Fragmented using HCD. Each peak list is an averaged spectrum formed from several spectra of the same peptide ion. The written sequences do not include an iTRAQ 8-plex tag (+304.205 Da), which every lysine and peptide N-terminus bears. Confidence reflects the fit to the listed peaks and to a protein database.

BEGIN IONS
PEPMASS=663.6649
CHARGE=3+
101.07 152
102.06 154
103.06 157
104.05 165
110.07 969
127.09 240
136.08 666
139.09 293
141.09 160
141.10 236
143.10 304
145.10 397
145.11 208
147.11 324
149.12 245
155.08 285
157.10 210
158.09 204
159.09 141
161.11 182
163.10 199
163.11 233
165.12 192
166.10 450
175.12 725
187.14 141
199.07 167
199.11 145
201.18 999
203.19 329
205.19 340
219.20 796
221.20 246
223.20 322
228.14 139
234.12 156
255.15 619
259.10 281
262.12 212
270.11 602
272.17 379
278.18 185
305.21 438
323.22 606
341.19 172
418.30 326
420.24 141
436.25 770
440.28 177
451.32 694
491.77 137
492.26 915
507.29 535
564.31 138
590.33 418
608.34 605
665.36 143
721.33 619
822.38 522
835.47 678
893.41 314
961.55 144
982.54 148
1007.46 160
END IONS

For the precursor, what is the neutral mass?
Evaluating 3 × (m/z − 1.00728) gives 1987.973 Da.

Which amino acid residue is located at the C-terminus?
Arginine, written R.

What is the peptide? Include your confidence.
MATLNFNATGGDGYPR
Match probability: 0.99

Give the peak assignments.
104.05 [imm(M)], 136.08 [imm(Y)], 158.09 [y1-NH3], 175.12 [y1], 255.15 [y2-NH3], 272.17 [y2], 305.21 [intact tag], 436.25 [b1], 492.26 [y4], 507.29 [b2], 590.33 [b3-H2O], 608.34 [b3], 721.33 [y7], 822.38 [y8], 835.47 [b5], 893.41 [y9], 982.54 [b6], 1007.46 [y10]

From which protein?
Protein UshA (ushA, P07024), residues 493 to 508.

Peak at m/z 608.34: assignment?
The signal at m/z 608.34 corresponds to b3, namely the first 3 residues (MAT), charge 1+.

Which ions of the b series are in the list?
b1, b2, b3, b5 and b6.

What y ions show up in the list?
y1, y2, y4, y7, y8, y9 and y10.